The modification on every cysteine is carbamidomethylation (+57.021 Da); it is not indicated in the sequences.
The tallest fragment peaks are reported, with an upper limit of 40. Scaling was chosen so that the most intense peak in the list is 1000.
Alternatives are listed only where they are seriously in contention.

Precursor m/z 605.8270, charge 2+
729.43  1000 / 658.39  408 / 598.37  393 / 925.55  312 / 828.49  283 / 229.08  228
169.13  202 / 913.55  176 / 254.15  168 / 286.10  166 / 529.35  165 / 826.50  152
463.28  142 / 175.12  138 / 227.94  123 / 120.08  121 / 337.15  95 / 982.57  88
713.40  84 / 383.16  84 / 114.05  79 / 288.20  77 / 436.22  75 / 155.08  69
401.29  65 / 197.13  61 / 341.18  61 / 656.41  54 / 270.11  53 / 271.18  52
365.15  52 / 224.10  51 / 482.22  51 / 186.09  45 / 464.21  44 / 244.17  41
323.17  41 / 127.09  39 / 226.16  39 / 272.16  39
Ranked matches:
#1 [Acetyl]-ADGPVAEQLLR: near certain, 99%
Elemental formula: C52H87N15O18; Error: +3.4 ppm; Intensity explained: 72%; Cleavages seen: 10 of 10
Peak identities: b1 = 114.05; internal-GP-CO = 127.09; internal-GP = 155.08; internal-PV-CO = 169.13; y1 = 175.12; internal-PV = 197.13; b2 = 229.08; internal-GPV = 254.15; internal-DGP = 270.11; y2-NH3 = 271.18; b3 = 286.10; y2 = 288.20; b4-H2O = 365.15; b4 = 383.16; y3 = 401.29; y8++ = 463.28; b5-H2O = 464.21; b5 = 482.22; y4 = 529.35; y5 = 658.39; y6 = 729.43; y7 = 828.49; y8 = 925.55; y9 = 982.57

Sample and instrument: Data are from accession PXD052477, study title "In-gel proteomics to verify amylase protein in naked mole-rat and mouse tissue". Organisms in this study: Mus musculus and Heterocephalus glaber. Sample conditions: extract: in-gel tryptic digest. Enzyme: trypsin. Precursors were fragmented using HCD; instrument: Orbitrap Exploris 480.